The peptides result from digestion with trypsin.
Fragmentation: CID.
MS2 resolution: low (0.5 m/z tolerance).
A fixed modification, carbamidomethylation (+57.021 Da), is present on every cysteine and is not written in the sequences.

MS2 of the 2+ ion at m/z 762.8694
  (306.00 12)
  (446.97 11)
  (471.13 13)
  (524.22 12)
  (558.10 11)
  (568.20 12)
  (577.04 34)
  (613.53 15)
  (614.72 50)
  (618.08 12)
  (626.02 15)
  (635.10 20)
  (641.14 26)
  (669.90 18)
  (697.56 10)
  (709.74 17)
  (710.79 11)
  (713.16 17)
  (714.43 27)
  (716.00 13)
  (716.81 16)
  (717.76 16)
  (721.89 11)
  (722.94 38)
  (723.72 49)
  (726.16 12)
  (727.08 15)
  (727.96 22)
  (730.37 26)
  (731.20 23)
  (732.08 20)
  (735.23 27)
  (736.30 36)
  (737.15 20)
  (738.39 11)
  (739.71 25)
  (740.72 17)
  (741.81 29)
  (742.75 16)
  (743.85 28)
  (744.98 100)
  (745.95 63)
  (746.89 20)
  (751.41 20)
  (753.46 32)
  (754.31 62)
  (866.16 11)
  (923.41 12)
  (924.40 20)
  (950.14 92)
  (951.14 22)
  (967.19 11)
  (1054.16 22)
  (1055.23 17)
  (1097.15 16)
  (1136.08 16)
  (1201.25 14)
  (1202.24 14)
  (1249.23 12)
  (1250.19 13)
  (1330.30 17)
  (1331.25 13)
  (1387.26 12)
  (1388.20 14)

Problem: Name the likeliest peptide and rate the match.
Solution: HGEFSTTFSAAIEK, probability 99%

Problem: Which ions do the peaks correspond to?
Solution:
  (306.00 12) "b3-H2O"
  (446.97 11) "unassigned"
  (471.13 13) "b4"
  (524.22 12) "unassigned"
  (558.10 11) "b5"
  (568.20 12) "unassigned"
  (577.04 34) "unassigned"
  (613.53 15) "unassigned"
  (614.72 50) "unassigned"
  (618.08 12) "unassigned"
  (626.02 15) "unassigned"
  (635.10 20) "unassigned"
  (641.14 26) "b6-H2O"
  (669.90 18) "unassigned"
  (697.56 10) "unassigned"
  (709.74 17) "unassigned"
  (710.79 11) "unassigned"
  (713.16 17) "unassigned"
  (714.43 27) "unassigned"
  (716.00 13) "unassigned"
  (716.81 16) "unassigned"
  (717.76 16) "unassigned"
  (721.89 11) "unassigned"
  (722.94 38) "unassigned"
  (723.72 49) "unassigned"
  (726.16 12) "unassigned"
  (727.08 15) "unassigned"
  (727.96 22) "unassigned"
  (730.37 26) "unassigned"
  (731.20 23) "unassigned"
  (732.08 20) "unassigned"
  (735.23 27) "unassigned"
  (736.30 36) "unassigned"
  (737.15 20) "unassigned"
  (738.39 11) "unassigned"
  (739.71 25) "unassigned"
  (740.72 17) "unassigned"
  (741.81 29) "unassigned"
  (742.75 16) "unassigned"
  (743.85 28) "unassigned"
  (744.98 100) "unassigned"
  (745.95 63) "unassigned"
  (746.89 20) "unassigned"
  (751.41 20) "unassigned"
  (753.46 32) "p-H2O++"
  (754.31 62) "unassigned"
  (866.16 11) "unassigned"
  (923.41 12) "unassigned"
  (924.40 20) "unassigned"
  (950.14 92) "unassigned"
  (951.14 22) "unassigned"
  (967.19 11) "unassigned"
  (1054.16 22) "unassigned"
  (1055.23 17) "unassigned"
  (1097.15 16) "unassigned"
  (1136.08 16) "unassigned"
  (1201.25 14) "unassigned"
  (1202.24 14) "unassigned"
  (1249.23 12) "unassigned"
  (1250.19 13) "unassigned"
  (1330.30 17) "unassigned"
  (1331.25 13) "unassigned"
  (1387.26 12) "unassigned"
  (1388.20 14) "unassigned"

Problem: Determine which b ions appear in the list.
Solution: b4 and b5.